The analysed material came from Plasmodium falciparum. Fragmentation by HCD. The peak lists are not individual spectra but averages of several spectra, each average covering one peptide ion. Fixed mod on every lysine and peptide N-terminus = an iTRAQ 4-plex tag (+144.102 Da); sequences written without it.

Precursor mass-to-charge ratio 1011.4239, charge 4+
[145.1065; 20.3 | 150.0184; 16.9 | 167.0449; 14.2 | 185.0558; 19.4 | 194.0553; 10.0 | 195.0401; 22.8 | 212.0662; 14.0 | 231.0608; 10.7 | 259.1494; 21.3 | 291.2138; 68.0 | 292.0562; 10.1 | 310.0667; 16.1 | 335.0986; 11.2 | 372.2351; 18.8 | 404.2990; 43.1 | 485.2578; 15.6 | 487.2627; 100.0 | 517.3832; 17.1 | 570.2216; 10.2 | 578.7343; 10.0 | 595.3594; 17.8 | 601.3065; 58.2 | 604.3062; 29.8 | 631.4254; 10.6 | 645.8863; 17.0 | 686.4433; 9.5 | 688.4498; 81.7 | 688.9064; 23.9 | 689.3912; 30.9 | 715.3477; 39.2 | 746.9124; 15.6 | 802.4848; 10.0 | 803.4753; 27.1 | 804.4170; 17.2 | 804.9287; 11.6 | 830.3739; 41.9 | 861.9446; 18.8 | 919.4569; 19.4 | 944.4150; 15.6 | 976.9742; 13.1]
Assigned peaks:
* 291.2138 = y1 +K
* 404.2990 = y2 +L
* 517.3832 = y3 +L
* 631.4254 = y4 +N
* 688.4498 = y5 +G
* 802.4848 = y6 +N
* 688.9064 = y10^2
* 259.1494 = b1 +N
* 372.2351 = b2 +I
* 487.2627 = b3 +D
* 601.3065 = b4 +N
* 715.3477 = b5 +N
* 830.3739 = b6 +D
* 944.4150 = b7 +N
* 231.0608 = int DD
* 145.1065 = intact tag
Best hit: NIDNNDNNDNNDDDDDDDDDDDSTNKNGNLLK (0.90)
Elemental formula: C147[13C]9H240N47[15N]3O76
Stretches of unproven order: N8-D22, S23-K26